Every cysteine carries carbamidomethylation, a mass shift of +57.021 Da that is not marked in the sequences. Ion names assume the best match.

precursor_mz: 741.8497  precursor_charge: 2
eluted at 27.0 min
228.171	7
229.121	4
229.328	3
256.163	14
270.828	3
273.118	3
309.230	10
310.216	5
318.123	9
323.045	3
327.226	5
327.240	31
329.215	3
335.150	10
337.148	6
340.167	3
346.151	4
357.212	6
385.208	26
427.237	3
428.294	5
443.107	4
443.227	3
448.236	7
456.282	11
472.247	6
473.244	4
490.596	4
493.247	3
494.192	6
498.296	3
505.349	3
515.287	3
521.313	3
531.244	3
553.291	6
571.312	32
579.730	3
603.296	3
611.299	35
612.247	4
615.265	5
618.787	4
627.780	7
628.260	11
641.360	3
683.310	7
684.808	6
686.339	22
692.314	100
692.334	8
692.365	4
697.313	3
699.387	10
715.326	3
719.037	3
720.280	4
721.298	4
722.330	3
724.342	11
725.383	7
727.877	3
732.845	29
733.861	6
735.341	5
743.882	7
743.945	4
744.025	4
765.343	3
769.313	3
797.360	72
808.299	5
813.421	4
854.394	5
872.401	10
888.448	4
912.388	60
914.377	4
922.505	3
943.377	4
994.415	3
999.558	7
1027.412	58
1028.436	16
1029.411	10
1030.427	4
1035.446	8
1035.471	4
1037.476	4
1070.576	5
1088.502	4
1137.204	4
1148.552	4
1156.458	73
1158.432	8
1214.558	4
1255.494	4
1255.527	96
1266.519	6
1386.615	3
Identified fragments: 335.15 y2; 448.24 y3; 611.30 y4; 797.36 y6; 912.39 y7; 1027.41 y8; 1255.53 y10; 628.26 y10²⁺; 692.31 y11²⁺; 228.17 b2; 456.28 b4; 571.31 b5; 686.34 b6; 872.40 b8; 1035.47 b9; 1148.55 b10; 318.12 y2-NH3; 722.33 y5-H2O; 683.31 y11-H2O²⁺; 553.29 b5-H2O; 854.39 b8-H2O; 732.85 precursor-H2O²⁺; 357.21 internal KID
ID: VKIDDN(+0.98)GEYICR
Assignment confidence: tentative, 50%
Next best: VKLDDN(+0.98)GEYICR (tentative, 50%)
These differ only by I and L, which have the same mass.
Neutral mass: 1481.685 Da

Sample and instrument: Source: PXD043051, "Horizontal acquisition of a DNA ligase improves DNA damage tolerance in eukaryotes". The sample was taken from Adineta vaga. Experimental condition: material: whole animal soluble protein extract. For digestion, trypsin was used. Measured on timsTOF Pro.